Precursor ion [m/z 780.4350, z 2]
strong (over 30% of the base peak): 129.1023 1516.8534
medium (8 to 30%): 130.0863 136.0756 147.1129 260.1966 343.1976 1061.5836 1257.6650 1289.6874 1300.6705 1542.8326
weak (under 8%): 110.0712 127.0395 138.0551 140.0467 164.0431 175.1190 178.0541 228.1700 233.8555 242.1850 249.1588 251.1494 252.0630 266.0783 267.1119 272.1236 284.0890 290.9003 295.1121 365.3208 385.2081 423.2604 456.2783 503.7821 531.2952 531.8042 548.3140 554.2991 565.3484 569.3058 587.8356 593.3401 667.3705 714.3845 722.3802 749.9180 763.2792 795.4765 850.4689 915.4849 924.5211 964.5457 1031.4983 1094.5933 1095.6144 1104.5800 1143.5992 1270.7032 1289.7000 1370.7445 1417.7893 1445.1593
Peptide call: [Carbamyl]-VKDIHEKIMYIK
Probability correct: 85%
Other possibilities: none close
Modified residues: carbamylation on the N-terminus; Calculated mass: 1558.8541 Da; Precursor mass error: +0.8 ppm; Matched intensity: 41%; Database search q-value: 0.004; From protein: Vitellogenin (NEMVEDRAFT_v1g205229, A7S177); Protein's organism: Nematostella vectensis; Precursor neutral mass: 1558.855 Da; Residues whose order the peaks leave open: K7-I8
Identified fragments: imm H at 110.0712, y1-H2O at 129.1023, y1-NH3 at 130.0863, imm Y at 136.0756, y1 at 147.1129, y2-H2O at 242.1850, y2 at 260.1966, y3 at 423.2604, b8++ at 503.7821, y8++ at 531.2952, y4 at 554.2991, b9++ at 569.3058, y9++ at 587.8356, y6 at 795.4765, y7 at 924.5211, y8 at 1061.5836, y10 at 1289.6874, b10 at 1300.6705, y11 at 1417.7893

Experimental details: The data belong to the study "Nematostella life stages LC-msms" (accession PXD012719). The biological source of the sample is Nematostella vectensis. The protease used was trypsin. Data were collected on Q Exactive. The software merged each recognised isotope cluster into one peak at charge 1.